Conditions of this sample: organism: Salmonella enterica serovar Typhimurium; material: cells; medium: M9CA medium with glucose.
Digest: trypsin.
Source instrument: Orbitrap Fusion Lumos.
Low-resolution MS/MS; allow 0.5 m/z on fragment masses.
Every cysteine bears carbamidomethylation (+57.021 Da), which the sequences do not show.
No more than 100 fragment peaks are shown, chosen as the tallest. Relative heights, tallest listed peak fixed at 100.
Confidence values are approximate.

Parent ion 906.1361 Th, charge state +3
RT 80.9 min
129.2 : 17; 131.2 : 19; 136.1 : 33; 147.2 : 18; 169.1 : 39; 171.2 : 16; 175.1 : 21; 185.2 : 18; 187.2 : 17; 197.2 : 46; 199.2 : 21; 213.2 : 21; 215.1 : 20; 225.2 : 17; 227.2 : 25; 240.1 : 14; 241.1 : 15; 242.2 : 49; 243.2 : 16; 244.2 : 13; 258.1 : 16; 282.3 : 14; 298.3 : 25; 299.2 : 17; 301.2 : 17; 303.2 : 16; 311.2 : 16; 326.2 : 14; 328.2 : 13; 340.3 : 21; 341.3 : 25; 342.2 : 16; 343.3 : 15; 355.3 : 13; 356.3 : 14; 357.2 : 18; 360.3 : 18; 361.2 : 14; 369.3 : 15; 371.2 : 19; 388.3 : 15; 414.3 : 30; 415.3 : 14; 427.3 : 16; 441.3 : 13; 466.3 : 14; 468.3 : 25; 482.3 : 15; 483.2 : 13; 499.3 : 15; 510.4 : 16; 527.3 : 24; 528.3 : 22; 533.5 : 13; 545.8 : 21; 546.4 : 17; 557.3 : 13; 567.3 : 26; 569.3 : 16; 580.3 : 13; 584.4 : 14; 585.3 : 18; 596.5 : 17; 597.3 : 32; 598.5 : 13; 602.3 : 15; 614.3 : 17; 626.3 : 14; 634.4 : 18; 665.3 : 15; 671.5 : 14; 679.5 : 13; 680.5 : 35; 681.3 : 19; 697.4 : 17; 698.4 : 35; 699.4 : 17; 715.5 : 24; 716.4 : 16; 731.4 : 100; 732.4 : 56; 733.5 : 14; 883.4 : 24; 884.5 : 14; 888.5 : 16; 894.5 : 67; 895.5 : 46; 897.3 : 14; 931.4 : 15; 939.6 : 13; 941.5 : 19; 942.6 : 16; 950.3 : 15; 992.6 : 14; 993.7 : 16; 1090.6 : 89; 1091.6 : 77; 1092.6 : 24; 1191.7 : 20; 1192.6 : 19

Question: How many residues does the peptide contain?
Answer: Its length is 25 residues.

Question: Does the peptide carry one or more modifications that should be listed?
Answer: No modification to report.

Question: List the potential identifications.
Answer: LQGDLSTPELQETLTPVYPTTEGVK (prob. 0.99)

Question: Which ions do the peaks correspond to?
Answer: y1 at 147.2, y3 at 303.2, y5 at 533.5, y6 at 634.4, y7 at 731.4, y8 at 894.5, y10 at 1090.6, y11 at 1191.7, y16++ at 888.5, b2 at 242.2, b4 at 414.3, b5 at 527.3, b6 at 614.3, b7 at 715.5, b9 at 941.5, y1-H2O at 129.2, b6-NH3 at 597.3, b7-H2O at 697.4, y9 or b18++ at 993.7, Y immonium at 136.1, b6-NH3 isotope at 598.5, y7 isotope at 732.4, y8 isotope at 895.5, y10 isotope at 1091.6, y11 isotope at 1192.6

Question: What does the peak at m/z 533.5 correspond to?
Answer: m/z 533.5: y5, the last 5 residues (TEGVK), charge 1+.